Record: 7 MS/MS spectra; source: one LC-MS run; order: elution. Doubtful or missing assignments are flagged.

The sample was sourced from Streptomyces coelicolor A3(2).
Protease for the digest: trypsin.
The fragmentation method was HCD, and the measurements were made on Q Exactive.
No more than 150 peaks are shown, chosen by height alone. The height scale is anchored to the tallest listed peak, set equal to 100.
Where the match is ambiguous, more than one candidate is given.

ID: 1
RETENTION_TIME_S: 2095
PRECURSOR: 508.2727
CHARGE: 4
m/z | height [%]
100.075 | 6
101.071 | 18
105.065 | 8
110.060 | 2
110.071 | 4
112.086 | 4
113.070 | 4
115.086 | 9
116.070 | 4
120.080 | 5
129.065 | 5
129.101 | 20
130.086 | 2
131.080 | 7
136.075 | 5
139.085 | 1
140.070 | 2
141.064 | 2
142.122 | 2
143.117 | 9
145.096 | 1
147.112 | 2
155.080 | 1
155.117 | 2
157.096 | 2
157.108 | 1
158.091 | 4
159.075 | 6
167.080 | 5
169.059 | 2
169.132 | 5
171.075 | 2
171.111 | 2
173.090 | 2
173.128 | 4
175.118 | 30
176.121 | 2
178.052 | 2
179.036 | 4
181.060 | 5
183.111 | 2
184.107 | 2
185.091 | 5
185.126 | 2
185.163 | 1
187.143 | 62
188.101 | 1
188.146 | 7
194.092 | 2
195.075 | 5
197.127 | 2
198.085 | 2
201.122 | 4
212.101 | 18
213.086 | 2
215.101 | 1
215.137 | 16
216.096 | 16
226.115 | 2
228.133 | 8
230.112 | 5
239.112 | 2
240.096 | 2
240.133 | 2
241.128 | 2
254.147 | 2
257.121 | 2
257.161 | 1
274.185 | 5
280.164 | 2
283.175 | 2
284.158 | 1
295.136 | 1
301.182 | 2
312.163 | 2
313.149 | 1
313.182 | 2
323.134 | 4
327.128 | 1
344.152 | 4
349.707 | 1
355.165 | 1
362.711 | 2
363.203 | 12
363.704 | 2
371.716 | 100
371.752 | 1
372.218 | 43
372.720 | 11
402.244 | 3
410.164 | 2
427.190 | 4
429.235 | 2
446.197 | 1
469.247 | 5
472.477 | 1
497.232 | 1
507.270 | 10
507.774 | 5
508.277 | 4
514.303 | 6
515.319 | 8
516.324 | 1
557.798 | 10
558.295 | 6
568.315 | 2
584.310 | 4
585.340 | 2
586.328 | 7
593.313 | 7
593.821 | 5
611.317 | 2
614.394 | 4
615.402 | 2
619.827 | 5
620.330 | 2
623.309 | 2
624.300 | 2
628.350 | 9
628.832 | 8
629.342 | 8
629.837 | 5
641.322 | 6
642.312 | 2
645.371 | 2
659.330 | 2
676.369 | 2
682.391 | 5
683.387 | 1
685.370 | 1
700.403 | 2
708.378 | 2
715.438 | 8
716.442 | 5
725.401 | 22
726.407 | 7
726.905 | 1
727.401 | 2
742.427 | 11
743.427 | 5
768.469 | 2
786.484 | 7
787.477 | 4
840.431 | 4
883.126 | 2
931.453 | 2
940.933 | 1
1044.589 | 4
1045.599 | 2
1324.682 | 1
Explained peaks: [(101.071, "Imm-Q"), (112.086, "Imm-R-NH3"), (129.101, "internal GV-CO"), (131.080, "internal TG-CO"), (141.064, "internal TG-H2O"), (145.096, "internal AT-CO"), (155.080, "internal AT-H2O"), (157.096, "internal GV"), (157.108, "y1-H2O"), (158.091, "y1-NH3"), (159.075, "internal TG"), (173.090, "internal AT"), (173.128, "internal LS-CO"), (175.118, "y1"), (176.121, "y1 isotope"), (183.111, "internal LS-H2O"), (184.107, "internal PN-CO"), (185.091, "internal DP-CO"), (185.126, "internal LA"), (187.143, "a2"), (188.101, "internal SQ-CO"), (188.146, "a2 isotope"), (197.127, "b2-H2O"), (198.085, "internal SQ-H2O"), (201.122, "internal LS"), (212.101, "internal PN"), (213.086, "internal DP"), (215.101, "internal VD"), (215.137, "b2"), (216.096, "internal SQ"), (230.112, "internal QT"), (257.121, "internal QQ"), (257.161, "y2-NH3"), (274.185, "y2"), (284.158, "b3-H2O"), (295.136, "internal PNT-H2O"), (313.149, "internal PNT"), (327.128, "internal DPN"), (344.152, "internal SQQ"), (362.711, "y6-H2O++"), (363.203, "y6-NH3++"), (363.704, "y6-NH3++ isotope"), (371.716, "y6++"), (372.218, "y6++ isotope"), (372.720, "y6++ 2nd isotope"), (429.235, "y7++"), (469.247, "internal PNTR"), (507.774, "precursor++++"), (514.303, "y4-NH3"), (557.798, "y10++"), (558.295, "y10++ isotope"), (568.315, "internal PNTRV"), (584.310, "y11-H2O++"), (593.313, "y11++"), (593.821, "y11++ isotope"), (619.827, "y12-H2O++"), (620.330, "y12-H2O++ isotope"), (628.350, "y5-NH3"), (628.832, "y12++"), (641.322, "b6-H2O"), (642.312, "b6-NH3"), (645.371, "y5"), (659.330, "b6"), (676.369, "y13-H2O++"), (685.370, "y13++"), (725.401, "y6-NH3"), (726.407, "y6-NH3 isotope"), (742.427, "y6"), (743.427, "y6 isotope"), (840.431, "y7-NH3")]
Top hit: TLSQQTLAATGVDPNTRVR via the M+2 peak (prob. 98%)

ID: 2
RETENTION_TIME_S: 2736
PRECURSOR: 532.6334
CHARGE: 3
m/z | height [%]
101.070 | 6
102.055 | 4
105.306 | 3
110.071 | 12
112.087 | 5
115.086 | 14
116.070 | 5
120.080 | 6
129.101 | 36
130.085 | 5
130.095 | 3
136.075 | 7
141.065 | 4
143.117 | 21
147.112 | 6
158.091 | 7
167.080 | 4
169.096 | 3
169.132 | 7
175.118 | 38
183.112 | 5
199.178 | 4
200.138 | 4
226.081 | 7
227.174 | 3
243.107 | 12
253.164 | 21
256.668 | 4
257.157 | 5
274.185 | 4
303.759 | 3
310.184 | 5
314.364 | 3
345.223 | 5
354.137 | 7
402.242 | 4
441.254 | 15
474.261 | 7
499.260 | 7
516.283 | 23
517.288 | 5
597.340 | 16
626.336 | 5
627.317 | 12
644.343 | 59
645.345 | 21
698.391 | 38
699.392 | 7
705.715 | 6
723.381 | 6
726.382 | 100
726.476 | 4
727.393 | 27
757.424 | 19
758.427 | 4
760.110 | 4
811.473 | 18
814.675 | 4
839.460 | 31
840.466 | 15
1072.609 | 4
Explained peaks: [(101.070, "Imm-Q"), (102.055, "Imm-E"), (112.087, "Imm-R-NH3"), (143.117, "a1"), (158.091, "y1-NH3"), (175.118, "y1"), (199.178, "internal LI-CO"), (227.174, "internal LI"), (243.107, "internal QN"), (257.157, "y2-NH3"), (274.185, "y2"), (310.184, "b2-NH3"), (402.242, "y3"), (441.254, "b3"), (499.260, "y4-NH3"), (516.283, "y4"), (517.288, "y4 isotope"), (597.340, "b5"), (626.336, "y11-H2O++"), (627.317, "y5-NH3"), (644.343, "y5"), (645.345, "y5 isotope"), (698.391, "a6"), (699.392, "a6 isotope"), (726.382, "b6"), (757.424, "y6"), (758.427, "y6 isotope"), (811.473, "a7"), (839.460, "b7"), (840.466, "b7 isotope")]
Top hit: (cam)-IRNVGELIQNQVR (prob. 70%)

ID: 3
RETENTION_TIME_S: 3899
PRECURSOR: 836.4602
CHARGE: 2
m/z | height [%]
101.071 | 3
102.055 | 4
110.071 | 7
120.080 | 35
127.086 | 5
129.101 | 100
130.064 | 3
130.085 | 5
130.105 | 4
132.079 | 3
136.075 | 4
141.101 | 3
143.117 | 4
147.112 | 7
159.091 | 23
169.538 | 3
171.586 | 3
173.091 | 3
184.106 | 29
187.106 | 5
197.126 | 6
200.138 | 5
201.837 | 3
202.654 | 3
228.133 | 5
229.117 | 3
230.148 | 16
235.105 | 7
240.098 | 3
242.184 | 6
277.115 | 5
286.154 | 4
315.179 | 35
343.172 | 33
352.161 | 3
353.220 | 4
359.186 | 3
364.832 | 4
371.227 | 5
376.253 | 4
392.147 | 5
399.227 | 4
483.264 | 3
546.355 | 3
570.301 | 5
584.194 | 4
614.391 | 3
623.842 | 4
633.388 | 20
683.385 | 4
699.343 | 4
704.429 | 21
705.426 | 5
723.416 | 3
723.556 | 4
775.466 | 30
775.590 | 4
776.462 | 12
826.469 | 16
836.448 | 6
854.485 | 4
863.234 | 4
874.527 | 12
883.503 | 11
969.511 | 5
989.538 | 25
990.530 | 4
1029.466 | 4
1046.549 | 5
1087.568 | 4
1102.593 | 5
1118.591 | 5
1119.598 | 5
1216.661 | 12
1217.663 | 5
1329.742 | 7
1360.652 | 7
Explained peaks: [(129.101, "a1"), (130.085, "y1-NH3"), (130.105, "a1 isotope"), (136.075, "Imm-Y"), (147.112, "y1"), (159.091, "Imm-W"), (200.138, "internal IN-CO"), (228.133, "internal IN"), (230.148, "y2-H2O"), (315.179, "a2"), (343.172, "b2"), (570.301, "b4"), (614.391, "y5"), (683.385, "b5"), (826.469, "y7"), (989.538, "y8"), (1216.661, "y10"), (1217.663, "y10 isotope"), (1329.742, "y11")]
Top hit: (cam)-VWINIYPDRPLTK (prob. 75%)

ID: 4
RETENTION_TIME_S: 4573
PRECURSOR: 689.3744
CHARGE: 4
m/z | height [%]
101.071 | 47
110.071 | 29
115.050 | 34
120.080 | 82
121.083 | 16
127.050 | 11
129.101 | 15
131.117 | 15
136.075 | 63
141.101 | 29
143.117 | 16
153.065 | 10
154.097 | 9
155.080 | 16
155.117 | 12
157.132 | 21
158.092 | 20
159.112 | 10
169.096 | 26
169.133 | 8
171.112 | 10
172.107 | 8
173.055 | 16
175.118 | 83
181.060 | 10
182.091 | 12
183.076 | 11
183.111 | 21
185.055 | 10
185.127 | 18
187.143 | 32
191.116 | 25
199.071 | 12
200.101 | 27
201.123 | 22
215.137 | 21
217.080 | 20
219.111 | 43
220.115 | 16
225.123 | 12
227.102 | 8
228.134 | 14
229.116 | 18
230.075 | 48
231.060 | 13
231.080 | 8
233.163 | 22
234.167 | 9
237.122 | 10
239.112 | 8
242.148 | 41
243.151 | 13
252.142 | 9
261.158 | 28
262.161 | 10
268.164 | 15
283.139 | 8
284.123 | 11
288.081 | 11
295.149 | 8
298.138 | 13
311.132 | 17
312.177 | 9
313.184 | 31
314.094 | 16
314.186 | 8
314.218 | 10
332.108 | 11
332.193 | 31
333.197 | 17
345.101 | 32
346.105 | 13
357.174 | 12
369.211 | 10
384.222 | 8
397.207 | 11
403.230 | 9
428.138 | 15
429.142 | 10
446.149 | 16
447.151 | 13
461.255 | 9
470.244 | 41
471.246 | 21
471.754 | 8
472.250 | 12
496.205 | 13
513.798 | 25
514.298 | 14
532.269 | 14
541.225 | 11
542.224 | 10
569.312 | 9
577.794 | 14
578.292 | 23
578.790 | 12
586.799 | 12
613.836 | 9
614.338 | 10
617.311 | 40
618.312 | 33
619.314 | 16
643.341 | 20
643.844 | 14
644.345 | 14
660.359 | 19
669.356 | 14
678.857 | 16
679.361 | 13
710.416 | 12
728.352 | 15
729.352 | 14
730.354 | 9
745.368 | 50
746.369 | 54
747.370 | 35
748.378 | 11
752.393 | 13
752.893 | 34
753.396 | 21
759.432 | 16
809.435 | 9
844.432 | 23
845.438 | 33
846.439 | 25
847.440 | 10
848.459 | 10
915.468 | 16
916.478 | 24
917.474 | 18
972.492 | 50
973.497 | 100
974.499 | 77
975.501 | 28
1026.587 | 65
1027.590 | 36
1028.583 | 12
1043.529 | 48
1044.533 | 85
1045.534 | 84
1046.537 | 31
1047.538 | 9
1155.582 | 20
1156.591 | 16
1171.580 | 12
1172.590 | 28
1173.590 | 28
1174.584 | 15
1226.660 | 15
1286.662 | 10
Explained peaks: [(101.071, "Imm-Q"), (136.075, "Imm-Y"), (158.092, "y1-NH3"), (175.118, "y1"), (314.218, "b2"), (403.230, "y3"), (471.754, "b8-H2O++"), (513.798, "y9++"), (514.298, "y9++ isotope"), (532.269, "y4"), (569.312, "y10-H2O++"), (613.836, "y11++"), (614.338, "y11++ isotope"), (643.341, "y5-NH3"), (644.345, "y5-NH3 isotope"), (660.359, "y5"), (669.356, "y12-NH3++"), (710.416, "b6"), (759.432, "y6"), (848.459, "y15++"), (1026.587, "y9"), (1027.590, "y9 isotope"), (1226.660, "y11")]
Top hit: KK(cam)PEGIYSVIDLQAEPAVVKELDR (prob. 25%) or (cam)-KKPEGIYSVIDLQAEPAVVKELDR (prob. 10%)
The peaks do not settle the modification site.

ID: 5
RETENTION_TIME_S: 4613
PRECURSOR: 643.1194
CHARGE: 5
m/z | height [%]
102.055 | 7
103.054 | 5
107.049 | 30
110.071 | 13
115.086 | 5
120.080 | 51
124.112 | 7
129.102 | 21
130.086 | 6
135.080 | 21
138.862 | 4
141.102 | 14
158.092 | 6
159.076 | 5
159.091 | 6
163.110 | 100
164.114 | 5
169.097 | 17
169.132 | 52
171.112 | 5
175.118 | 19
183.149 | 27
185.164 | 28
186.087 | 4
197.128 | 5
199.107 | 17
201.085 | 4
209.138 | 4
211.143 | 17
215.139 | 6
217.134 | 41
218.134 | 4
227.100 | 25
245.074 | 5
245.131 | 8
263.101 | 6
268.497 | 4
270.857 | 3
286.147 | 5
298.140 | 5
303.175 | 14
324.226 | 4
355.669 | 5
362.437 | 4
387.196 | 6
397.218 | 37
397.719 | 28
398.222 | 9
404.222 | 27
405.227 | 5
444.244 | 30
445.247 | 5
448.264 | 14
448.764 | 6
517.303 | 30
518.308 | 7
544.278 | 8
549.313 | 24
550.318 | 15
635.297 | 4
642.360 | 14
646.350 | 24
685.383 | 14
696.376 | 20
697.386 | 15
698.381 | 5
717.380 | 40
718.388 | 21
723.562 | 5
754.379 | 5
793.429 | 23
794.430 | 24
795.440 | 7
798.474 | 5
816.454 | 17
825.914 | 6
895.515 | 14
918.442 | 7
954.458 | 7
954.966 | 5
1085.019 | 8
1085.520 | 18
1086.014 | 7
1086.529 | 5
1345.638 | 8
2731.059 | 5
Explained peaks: [(102.055, "Imm-E"), (110.071, "Imm-H"), (120.080, "Imm-F"), (158.092, "y1-NH3"), (175.118, "y1"), (186.087, "internal GGA"), (217.134, "a2"), (245.131, "b2"), (286.147, "y3-NH3"), (303.175, "y3"), (387.196, "y4-NH3"), (404.222, "y4"), (405.227, "y4 isotope"), (517.303, "y5"), (518.308, "y5 isotope"), (646.350, "y6"), (717.380, "y7"), (718.388, "y7 isotope"), (816.454, "y8"), (825.914, "b15++"), (1085.019, "b21++"), (1085.520, "b21++ isotope"), (1086.014, "b21++ 2nd isotope")]
Top hit: LMEDAGVDATRHIIQGGAAFDPEVAEITGAR via the M+1 peak (prob. 90%)

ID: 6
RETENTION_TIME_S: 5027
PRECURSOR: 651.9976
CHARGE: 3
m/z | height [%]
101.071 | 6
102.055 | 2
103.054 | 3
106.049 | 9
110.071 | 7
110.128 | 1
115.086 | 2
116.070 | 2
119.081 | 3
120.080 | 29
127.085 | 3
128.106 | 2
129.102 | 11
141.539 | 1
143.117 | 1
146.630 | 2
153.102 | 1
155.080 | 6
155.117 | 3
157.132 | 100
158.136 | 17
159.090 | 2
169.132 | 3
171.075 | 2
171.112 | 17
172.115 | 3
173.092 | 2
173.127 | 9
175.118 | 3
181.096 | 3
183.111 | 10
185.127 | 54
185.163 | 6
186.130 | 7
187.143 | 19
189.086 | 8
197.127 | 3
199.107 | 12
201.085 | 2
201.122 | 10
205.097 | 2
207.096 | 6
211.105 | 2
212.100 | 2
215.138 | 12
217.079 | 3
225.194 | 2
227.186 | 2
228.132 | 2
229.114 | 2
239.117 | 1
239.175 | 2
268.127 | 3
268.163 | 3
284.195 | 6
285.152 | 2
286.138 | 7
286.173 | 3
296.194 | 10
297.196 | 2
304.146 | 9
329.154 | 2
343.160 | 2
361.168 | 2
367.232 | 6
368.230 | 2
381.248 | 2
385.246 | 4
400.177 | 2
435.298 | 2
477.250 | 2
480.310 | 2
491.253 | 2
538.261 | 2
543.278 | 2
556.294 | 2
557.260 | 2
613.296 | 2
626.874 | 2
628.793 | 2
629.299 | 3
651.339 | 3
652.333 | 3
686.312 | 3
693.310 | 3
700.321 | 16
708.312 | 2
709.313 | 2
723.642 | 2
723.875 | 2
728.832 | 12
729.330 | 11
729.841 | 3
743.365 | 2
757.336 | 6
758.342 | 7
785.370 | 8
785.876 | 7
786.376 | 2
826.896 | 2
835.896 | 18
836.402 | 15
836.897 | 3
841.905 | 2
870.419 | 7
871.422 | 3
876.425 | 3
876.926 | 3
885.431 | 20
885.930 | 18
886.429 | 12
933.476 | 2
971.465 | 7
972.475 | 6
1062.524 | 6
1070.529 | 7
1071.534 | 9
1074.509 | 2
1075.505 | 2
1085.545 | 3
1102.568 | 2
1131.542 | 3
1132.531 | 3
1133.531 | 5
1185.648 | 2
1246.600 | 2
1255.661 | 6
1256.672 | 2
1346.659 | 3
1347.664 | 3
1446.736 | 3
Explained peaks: [(102.055, "Imm-E"), (106.049, "y1"), (120.080, "Imm-F"), (127.085, "internal GP-CO"), (155.080, "internal GP"), (157.132, "a2"), (158.136, "a2 isotope"), (171.112, "internal PT-CO"), (172.115, "internal PT-CO isotope"), (173.092, "internal AE-CO"), (173.127, "internal VT-CO"), (181.096, "internal PT-H2O"), (183.111, "internal VT-H2O"), (185.127, "b2"), (186.130, "b2 isotope"), (187.143, "internal TL-CO"), (189.086, "y2-H2O"), (197.127, "internal TL-H2O"), (199.107, "internal PT"), (201.085, "internal AE"), (201.122, "internal VT"), (205.097, "internal FG"), (207.096, "y2"), (212.100, "internal GGP"), (215.138, "internal TL"), (229.114, "internal ID"), (268.163, "internal TLA-H2O"), (284.195, "b3"), (286.138, "y3-H2O"), (286.173, "internal TLA"), (304.146, "y3"), (343.160, "y4-H2O"), (361.168, "y4"), (367.232, "b4-H2O"), (385.246, "b4"), (400.177, "y5-H2O"), (480.310, "b5-H2O"), (628.793, "y12++"), (693.310, "y13++"), (728.832, "y14++"), (729.330, "y14++ isotope"), (785.370, "y15++"), (785.876, "y15++ isotope"), (786.376, "y15++ 2nd isotope"), (826.896, "y16-H2O++"), (835.896, "y16++"), (836.402, "y16++ isotope"), (836.897, "y16++ 2nd isotope"), (876.425, "y17-H2O++"), (876.926, "y17-H2O++ isotope"), (885.431, "y17++"), (885.930, "y17++ isotope"), (886.429, "y17++ 2nd isotope")]
Top hit: AIVTLAEGDRIDIFGGPTS, carrying a sodium ion in place of a proton (+21.982 Da) at an undetermined site (prob. 90%)

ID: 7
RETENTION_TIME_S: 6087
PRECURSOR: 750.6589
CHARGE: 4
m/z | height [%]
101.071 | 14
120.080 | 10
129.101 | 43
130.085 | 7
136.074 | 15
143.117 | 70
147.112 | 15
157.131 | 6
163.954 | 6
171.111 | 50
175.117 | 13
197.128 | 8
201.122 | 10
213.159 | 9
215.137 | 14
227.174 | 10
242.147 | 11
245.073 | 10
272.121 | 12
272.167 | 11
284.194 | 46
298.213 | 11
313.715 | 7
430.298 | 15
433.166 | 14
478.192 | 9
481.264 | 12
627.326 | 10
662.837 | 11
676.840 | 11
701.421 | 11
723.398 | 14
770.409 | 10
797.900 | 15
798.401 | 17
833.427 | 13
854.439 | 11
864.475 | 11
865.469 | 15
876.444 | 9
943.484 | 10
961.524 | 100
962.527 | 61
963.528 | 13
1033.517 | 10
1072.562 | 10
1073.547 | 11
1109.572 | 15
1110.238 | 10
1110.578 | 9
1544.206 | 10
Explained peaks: [(101.071, "Imm-Q"), (129.101, "y1-H2O"), (130.085, "y1-NH3"), (136.074, "Imm-Y"), (143.117, "a2"), (147.112, "y1"), (171.111, "b2"), (197.128, "internal LT-H2O"), (213.159, "internal VI"), (215.137, "internal LT"), (227.174, "internal IL"), (242.147, "internal LQ"), (272.121, "internal GDV"), (284.194, "b3"), (430.298, "y4"), (433.166, "internal PYGD"), (481.264, "y9++"), (864.475, "y8"), (961.524, "y9"), (962.527, "y9 isotope"), (963.528, "y9 2nd isotope"), (1072.562, "y10-NH3")]
Top hit: AVILTPTRELAM(ox)QVADALQPYGDVLGLK via the M+1 peak (prob. 85%)